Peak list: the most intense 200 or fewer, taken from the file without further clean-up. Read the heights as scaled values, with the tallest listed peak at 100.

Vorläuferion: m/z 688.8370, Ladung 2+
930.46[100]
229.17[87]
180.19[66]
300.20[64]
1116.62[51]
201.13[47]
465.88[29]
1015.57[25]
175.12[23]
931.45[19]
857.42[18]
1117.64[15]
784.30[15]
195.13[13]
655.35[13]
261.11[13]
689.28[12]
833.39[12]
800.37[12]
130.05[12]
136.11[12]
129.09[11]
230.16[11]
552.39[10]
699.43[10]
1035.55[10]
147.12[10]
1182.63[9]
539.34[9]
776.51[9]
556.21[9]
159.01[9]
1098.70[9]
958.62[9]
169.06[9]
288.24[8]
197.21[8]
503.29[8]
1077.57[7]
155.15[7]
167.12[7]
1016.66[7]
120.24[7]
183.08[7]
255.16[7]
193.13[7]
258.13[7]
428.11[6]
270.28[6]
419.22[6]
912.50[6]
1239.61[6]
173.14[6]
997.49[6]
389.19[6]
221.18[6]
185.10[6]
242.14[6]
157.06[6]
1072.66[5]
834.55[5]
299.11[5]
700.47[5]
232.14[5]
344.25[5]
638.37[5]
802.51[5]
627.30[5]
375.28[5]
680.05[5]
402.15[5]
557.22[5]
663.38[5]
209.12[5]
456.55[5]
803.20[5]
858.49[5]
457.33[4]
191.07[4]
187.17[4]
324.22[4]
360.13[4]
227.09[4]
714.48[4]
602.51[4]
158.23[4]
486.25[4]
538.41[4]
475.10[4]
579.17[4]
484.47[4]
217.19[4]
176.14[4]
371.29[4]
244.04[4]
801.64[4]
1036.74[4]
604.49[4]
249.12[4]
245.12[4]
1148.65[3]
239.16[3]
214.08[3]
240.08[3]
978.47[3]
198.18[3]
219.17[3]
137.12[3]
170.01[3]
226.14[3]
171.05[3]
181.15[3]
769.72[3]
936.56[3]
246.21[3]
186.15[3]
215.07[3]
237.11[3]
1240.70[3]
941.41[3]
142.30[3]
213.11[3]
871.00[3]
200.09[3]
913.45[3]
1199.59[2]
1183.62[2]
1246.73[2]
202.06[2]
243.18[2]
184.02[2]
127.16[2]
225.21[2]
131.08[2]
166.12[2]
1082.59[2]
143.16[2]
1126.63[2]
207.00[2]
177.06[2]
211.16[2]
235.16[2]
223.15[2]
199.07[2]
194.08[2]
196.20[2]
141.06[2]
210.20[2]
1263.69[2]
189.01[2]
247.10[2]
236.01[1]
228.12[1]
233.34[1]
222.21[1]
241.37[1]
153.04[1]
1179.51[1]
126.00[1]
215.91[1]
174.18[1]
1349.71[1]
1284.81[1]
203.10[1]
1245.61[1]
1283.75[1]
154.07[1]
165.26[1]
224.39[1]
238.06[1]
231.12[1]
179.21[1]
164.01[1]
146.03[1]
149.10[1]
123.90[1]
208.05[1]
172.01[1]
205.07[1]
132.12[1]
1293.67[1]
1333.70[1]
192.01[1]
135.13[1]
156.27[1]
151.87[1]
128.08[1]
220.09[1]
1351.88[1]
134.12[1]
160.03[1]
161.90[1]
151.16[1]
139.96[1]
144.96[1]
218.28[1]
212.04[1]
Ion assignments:
930.46  y9
300.20  b2
1116.62  b10
465.88  y9++
931.45  y9 isotope
1117.64  b10 isotope
261.11  y2
800.37  y8-NH3
130.05  y1-NH3
129.09  y1-H2O
147.12  y1
539.34  y10++
159.01  imm W
1098.70  b10-H2O
1077.57  y10
120.24  imm F
419.22  a3
912.50  y9-H2O
486.25  y5
Proposed peptide: [Acetyl]-AWFLAMEGPANK
Probability: 90%
Modifications: acetylation on the N-terminus
Molecular formula: C64H93N15O17S
Calculated monoisotopic mass: 1375.6595 Da
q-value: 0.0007
Source protein: Uncharacterized protein (MSMEG_4476, A0R0R1)
Location: 2-13
Taxon: Mycolicibacterium smegmatis

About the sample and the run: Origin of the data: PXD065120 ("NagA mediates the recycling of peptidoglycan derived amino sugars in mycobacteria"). Organism of origin: Mycolicibacterium smegmatis. The proteins had been digested by trypsin. The measurements were made on Orbitrap Fusion. Fragment m/z values are accurate only to about 0.5.